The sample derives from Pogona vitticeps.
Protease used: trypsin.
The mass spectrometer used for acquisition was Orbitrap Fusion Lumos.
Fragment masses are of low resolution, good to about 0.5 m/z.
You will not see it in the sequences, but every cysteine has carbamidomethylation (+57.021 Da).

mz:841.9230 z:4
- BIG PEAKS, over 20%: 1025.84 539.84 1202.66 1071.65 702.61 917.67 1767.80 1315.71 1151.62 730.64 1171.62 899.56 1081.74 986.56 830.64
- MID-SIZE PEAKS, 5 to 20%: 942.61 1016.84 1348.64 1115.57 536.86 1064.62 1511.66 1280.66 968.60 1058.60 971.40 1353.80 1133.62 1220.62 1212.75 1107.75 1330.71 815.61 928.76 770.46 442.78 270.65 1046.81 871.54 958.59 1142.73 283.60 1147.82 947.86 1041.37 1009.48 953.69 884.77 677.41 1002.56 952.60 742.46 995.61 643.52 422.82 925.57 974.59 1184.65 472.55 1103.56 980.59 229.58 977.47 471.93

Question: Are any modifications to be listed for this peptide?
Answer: Nope.

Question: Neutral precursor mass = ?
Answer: The m/z less the proton mass (1.00728), all multiplied by 4, is 3363.663 Da.

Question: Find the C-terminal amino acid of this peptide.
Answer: R = arginine.

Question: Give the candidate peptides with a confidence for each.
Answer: SLKSGDAAIVEMIPGKPMCVESFSQYPPLGR [0.99]

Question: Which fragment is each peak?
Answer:
| m/z | ion |
|---|---|
| 471.93 | b10++ |
| 702.61 | y6+ |
| 770.46 | y13++ |
| 830.64 | y7+ |
| 884.77 | y15++ |
| 899.56 | y8-H2O+ |
| 917.67 | y8+ |
| 925.57 | b10-NH3+ |
| 942.61 | b10+ |
| 1025.84 | y18++ |
| 1064.62 | y9+ |
| 1071.65 | b11+ |
| 1107.75 | b21++ |
| 1133.62 | y10-H2O+ |
| 1147.82 | y20++ |
| 1151.62 | y10+ |
| 1184.65 | b12-H2O+ |
| 1202.66 | b12+ |
| 1280.66 | y11+ |
| 1315.71 | b13+ |
| 1353.80 | y24++ |
| 1767.80 | y15+ |

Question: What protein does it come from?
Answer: Elongation factor 1-alpha (EEF1A2, A0ABM5G5B4), residues 393 to 423.